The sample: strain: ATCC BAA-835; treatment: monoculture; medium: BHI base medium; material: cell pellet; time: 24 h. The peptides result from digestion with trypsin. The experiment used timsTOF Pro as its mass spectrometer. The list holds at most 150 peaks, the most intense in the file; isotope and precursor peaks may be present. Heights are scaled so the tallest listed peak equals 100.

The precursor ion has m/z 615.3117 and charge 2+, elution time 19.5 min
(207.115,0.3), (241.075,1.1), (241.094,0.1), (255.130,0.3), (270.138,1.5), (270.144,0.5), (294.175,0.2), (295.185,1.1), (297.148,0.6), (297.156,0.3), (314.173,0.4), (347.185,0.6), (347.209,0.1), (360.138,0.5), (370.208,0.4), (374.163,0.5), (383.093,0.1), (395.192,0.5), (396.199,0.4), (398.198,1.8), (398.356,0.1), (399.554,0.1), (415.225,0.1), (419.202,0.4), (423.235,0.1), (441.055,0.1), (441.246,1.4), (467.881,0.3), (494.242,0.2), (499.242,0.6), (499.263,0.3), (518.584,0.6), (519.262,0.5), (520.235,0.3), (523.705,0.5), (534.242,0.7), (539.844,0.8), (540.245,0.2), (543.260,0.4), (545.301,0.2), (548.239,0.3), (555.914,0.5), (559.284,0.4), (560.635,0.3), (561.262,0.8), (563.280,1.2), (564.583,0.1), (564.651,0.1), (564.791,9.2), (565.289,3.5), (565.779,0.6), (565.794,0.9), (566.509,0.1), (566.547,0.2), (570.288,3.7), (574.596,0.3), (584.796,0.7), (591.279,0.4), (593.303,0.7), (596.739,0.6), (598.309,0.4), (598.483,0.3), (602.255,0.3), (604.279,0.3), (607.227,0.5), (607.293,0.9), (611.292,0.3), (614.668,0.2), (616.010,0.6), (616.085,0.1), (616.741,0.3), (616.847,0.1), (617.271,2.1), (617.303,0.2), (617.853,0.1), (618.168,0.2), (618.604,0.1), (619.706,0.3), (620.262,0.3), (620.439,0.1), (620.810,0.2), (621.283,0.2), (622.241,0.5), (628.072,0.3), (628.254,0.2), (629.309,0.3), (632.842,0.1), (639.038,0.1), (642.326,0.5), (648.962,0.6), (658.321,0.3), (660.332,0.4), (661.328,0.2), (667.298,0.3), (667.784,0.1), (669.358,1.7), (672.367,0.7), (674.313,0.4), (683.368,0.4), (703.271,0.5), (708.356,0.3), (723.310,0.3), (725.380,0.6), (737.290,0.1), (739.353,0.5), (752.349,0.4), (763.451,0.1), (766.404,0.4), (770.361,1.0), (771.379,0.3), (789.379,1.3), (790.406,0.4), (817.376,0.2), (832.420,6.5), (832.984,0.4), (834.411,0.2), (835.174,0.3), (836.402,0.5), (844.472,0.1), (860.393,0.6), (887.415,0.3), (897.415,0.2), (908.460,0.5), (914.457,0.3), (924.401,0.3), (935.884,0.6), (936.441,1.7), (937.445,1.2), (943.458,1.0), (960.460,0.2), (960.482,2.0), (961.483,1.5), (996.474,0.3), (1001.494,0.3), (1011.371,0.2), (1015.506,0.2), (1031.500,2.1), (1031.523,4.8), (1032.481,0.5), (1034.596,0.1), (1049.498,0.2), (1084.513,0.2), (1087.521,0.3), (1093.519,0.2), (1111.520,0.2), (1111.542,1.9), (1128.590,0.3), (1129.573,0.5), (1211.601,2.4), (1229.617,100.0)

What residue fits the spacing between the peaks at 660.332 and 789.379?
That is a gap of 129.047, so it matches glutamate (E) (residue mass 129.043).

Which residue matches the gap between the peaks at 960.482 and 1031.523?
Delta = 71.041; match: alanine (A) (residue mass 71.037).

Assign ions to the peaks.
y2 +FK at 294.175; y3 +F at 441.246; y4 +E at 570.288; y5 +V at 669.358; y6 +Y at 832.420; y7 +Q at 960.482; y8 +A at 1031.523; y9 +P at 1128.590; y9++ at 564.791; b3 +TPA at 270.144; b4 +Q at 398.198; b5 +Y at 561.262; b6 +V at 660.332; b7 +E at 789.379; b8 +F at 936.441; y3-H2O at 423.235; y7-NH3 at 943.458; y9-NH3 at 1111.542; b5-H2O at 543.260; b6-H2O at 642.326; b7-H2O at 771.379; a4 at 370.208; parent at 1229.617; PAQ internal at 297.156; QYVE internal at 520.235; PAQYV internal at 559.284; y9++ isotope at 565.289; y9++ 2nd isotope at 565.794; b8 isotope at 937.445; y7 isotope at 961.483

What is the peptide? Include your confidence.
TPAQYVEFFK
Probability: 0.99

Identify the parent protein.
Thioredoxin domain-containing protein (Amuc_2057, B2UP96), residues 148 to 157.